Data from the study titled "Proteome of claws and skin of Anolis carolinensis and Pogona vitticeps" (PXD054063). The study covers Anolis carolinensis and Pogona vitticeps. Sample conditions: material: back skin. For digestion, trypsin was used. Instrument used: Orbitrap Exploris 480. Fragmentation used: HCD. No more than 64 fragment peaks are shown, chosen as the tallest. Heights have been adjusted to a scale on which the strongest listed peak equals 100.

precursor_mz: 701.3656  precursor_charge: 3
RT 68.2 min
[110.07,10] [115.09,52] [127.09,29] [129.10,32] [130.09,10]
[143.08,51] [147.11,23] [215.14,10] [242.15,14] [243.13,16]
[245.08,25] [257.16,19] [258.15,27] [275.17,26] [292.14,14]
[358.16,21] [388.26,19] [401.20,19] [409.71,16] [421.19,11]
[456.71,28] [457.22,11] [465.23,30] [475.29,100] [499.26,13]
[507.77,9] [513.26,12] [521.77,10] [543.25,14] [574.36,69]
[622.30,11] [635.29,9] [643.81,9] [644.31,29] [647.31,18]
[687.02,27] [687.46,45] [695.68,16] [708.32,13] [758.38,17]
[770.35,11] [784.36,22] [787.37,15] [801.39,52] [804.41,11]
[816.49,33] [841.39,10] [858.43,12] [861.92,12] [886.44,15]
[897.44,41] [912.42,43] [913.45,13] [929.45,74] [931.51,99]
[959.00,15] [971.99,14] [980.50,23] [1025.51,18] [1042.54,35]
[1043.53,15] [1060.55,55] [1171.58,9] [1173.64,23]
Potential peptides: {"AAEDRSK(+43.01)QLEDELVSLQK": "90%"}
Monoisotopic mass: 2101.0651 Da | Explained intensity: 73% | Cleavages seen: 13 of 17 | Species: Pogona vitticeps | Residues the ladder does not order: E3-R5, S6-K7
Peak annotations:
[110.07,10](unassigned) [115.09,52](a2) [127.09,29](unassigned) [129.10,32](y1-18) [130.09,10](y1-17)
[143.08,51](b2) [147.11,23](y1) [215.14,10](LE-28 internal) [242.15,14](QL internal) [243.13,16](LE internal)
[245.08,25](ED internal) [257.16,19](y2-18) [258.15,27](y2-17) [275.17,26](y2) [292.14,14](unassigned)
[358.16,21](LED internal) [388.26,19](y3) [401.20,19](b7(2+)) [409.71,16](unassigned) [421.19,11](unassigned)
[456.71,28](b8-17(2+)) [457.22,11](unassigned) [465.23,30](b8(2+)) [475.29,100](y4) [499.26,13](unassigned)
[507.77,9](unassigned) [513.26,12](b9-17(2+)) [521.77,10](b9(2+)) [543.25,14](b5) [574.36,69](y5)
[622.30,11](unassigned) [635.29,9](b11-17(2+)) [643.81,9](b11(2+)) [644.31,29](unassigned) [647.31,18](unassigned)
[687.02,27](unassigned) [687.46,45](unassigned) [695.68,16](unassigned) [708.32,13](b12(2+)) [758.38,17](unassigned)
[770.35,11](unassigned) [784.36,22](b7-17) [787.37,15](unassigned) [801.39,52](b7) [804.41,11](unassigned)
[816.49,33](y7) [841.39,10](unassigned) [858.43,12](unassigned) [861.92,12](unassigned) [886.44,15](unassigned)
[897.44,41](unassigned) [912.42,43](b8-17) [913.45,13](unassigned) [929.45,74](b8) [931.51,99](y8)
[959.00,15](unassigned) [971.99,14](y16-17(2+)) [980.50,23](y16(2+)) [1025.51,18](b9-17) [1042.54,35](b9)
[1043.53,15](y9-17) [1060.55,55](y9) [1171.58,9](b10) [1173.64,23](y10)